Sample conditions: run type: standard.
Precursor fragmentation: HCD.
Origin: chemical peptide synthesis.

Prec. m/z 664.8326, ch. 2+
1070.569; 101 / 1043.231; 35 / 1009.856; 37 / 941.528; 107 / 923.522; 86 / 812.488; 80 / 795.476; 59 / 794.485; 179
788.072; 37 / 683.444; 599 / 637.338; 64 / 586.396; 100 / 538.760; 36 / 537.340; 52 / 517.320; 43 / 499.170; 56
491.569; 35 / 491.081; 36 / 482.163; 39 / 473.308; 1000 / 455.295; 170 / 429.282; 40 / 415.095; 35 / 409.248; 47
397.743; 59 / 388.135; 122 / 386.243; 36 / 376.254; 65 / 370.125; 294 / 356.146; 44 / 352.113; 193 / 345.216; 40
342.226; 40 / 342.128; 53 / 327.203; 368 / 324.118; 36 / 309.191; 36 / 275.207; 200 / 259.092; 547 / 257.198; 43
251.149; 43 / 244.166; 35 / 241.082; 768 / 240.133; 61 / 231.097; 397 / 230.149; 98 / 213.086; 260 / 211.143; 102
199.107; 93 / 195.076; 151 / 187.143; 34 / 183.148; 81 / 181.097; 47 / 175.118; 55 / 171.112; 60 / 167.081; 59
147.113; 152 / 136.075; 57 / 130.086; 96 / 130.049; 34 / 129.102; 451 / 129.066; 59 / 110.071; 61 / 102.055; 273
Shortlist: {"EEEEEPLPTKK": "firm, 99%"}
Modifications: none; Elemental formula: C57H93N13O23; Calculated monoisotopic mass: 1327.6507 Da; Mass error: -0.1 ppm
Peak identities:
1070.569; 101 (y9) / 1043.231; 35 (?) / 1009.856; 37 (?) / 941.528; 107 (y8) / 923.522; 86 (y8-H2O) / 812.488; 80 (y7) / 795.476; 59 (?) / 794.485; 179 (?)
788.072; 37 (?) / 683.444; 599 (y6) / 637.338; 64 (?) / 586.396; 100 (y5) / 538.760; 36 (?) / 537.340; 52 (internal PLPTK) / 517.320; 43 (?) / 499.170; 56 (b4-H2O)
491.569; 35 (?) / 491.081; 36 (?) / 482.163; 39 (?) / 473.308; 1000 (y4) / 455.295; 170 (y4-H2O) / 429.282; 40 (?) / 415.095; 35 (?) / 409.248; 47 (?)
397.743; 59 (y7-H2O^2) / 388.135; 122 (b3) / 386.243; 36 (?) / 376.254; 65 (y3) / 370.125; 294 (b3-H2O) / 356.146; 44 (internal EEP) / 352.113; 193 (?) / 345.216; 40 (?)
342.226; 40 (y6^2) / 342.128; 53 (?) / 327.203; 368 (internal PTK) / 324.118; 36 (?) / 309.191; 36 (internal PTK-H2O) / 275.207; 200 (y2) / 259.092; 547 (b2) / 257.198; 43 (y2-H2O)
251.149; 43 (?) / 244.166; 35 (?) / 241.082; 768 (b2-H2O) / 240.133; 61 (?) / 231.097; 397 (a2) / 230.149; 98 (internal TK) / 213.086; 260 (?) / 211.143; 102 (internal PL)
199.107; 93 (internal PT) / 195.076; 151 (?) / 187.143; 34 (?) / 183.148; 81 (internal PL-CO) / 181.097; 47 (internal PT-H2O) / 175.118; 55 (?) / 171.112; 60 (internal PT-CO) / 167.081; 59 (?)
147.113; 152 (y1) / 136.075; 57 (?) / 130.086; 96 (y1-NH3) / 130.049; 34 (?) / 129.102; 451 (y1-H2O) / 129.066; 59 (?) / 110.071; 61 (?) / 102.055; 273 (a1)